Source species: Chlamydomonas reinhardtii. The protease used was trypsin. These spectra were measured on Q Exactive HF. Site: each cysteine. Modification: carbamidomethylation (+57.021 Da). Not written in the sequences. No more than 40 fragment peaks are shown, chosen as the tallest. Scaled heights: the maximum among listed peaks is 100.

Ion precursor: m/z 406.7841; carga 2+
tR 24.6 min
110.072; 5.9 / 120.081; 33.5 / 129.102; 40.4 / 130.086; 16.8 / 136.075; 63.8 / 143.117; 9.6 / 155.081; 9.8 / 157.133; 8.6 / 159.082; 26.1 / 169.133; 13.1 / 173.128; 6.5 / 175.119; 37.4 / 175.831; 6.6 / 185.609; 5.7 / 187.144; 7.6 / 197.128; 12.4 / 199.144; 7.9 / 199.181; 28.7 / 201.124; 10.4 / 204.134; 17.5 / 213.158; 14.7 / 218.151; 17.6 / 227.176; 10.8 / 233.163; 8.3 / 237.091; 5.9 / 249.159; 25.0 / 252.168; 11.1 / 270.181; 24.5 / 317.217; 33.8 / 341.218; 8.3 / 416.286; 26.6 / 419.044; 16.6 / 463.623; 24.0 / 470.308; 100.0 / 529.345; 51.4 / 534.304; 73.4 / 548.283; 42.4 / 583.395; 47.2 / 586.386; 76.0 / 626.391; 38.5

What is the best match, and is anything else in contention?
LLAVVVAK
How sure: 0.95

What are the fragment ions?
| m/z | ion |
|---|---|
| 129.10 | y1-H2O |
| 130.09 | y1-NH3 |
| 199.18 | a2 |
| 201.12 | y2-NH3 |
| 218.15 | y2 |
| 227.18 | b2 |
| 270.18 | int(AVV) |
| 317.22 | y3 |
| 416.29 | y4 |
| 586.39 | y6 |

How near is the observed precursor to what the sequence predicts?
Calculated m/z: 406.7838; error: +0.6 ppm.

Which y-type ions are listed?
y2, y3, y4 and y6.